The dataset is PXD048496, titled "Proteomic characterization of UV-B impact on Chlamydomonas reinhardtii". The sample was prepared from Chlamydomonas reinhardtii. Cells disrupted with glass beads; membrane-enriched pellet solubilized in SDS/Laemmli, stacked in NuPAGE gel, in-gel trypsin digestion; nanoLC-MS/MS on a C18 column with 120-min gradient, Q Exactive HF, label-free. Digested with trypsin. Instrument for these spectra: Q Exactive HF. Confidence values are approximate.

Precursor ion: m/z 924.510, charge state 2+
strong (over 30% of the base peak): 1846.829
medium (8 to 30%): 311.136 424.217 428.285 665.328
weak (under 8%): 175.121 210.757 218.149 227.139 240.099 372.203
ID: [Formyl]-NPALSTALEVAPEVPLAK (40%)
Precursor neutral mass: 1847.005 Da
Explained peaks: b7-H2O = 665.33, y4 = 428.29, b3 = 311.14, b4 = 424.22, b2 = 240.10, y2 = 218.15